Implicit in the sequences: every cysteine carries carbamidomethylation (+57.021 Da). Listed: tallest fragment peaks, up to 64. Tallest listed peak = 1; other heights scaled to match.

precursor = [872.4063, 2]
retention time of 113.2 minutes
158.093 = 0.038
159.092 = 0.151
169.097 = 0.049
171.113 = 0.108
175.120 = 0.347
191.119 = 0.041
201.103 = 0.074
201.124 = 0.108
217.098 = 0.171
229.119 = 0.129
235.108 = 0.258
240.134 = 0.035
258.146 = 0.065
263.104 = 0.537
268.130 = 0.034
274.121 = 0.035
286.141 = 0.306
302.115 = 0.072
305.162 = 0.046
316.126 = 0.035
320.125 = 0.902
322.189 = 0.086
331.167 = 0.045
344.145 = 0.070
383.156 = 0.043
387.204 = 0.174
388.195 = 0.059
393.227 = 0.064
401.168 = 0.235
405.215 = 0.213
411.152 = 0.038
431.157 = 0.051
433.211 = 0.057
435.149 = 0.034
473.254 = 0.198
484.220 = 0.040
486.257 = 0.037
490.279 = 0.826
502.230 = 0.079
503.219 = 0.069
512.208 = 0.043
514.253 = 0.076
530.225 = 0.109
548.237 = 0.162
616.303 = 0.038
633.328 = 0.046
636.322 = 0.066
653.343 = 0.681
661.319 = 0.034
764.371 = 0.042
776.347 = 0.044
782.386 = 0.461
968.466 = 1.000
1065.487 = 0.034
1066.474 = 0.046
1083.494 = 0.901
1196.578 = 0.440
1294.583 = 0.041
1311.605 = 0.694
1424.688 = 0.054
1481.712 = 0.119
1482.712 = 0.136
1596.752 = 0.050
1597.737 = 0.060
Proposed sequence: FDGLDLDWEYPAFR [99%]
Molecular formula: C83H110N18O24
Calculated mass: 1742.7940 Da
Mass error: +2.3 ppm
From protein: Mucin-5AC (A0A8R2LWK7)
Taxon: Bombyx mori
Ion assignments:
y7 968.466
b3 320.125
y8 1083.494
y4 490.279
y10 1311.605
y5 653.343
b2 263.104
y6 782.386
y9 1196.578
y1 175.120
int DGL 286.141
a2 235.108
int DGLD 401.168
a4 405.215
y4-NH3 473.254
b5 548.237
W immonium 159.092
y12 isotope 1482.712
int LD 229.119
y12 1481.712
b5-H2O 530.225
int LD-CO 201.124
int GL 171.113
y2 322.189
b3-H2O 302.115
int DLD 344.145
y5-NH3 636.322
y3 393.227
b4 433.211
y11 1424.688
int DWE 431.157
y13 1596.752
int PA 169.097
y2-NH3 305.162
a6 633.328
y8-NH3 1066.474
b7 776.347
y6-H2O 764.371
y10-NH3 1294.583
y1-NH3 158.093
b6 661.319
y8-H2O 1065.487

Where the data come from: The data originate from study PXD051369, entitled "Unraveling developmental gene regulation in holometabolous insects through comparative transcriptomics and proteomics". The sample was prepared from Bombyx mori. enzyme=trypsin. Note that the data were acquired on Orbitrap Exploris 480 with HCD fragmentation.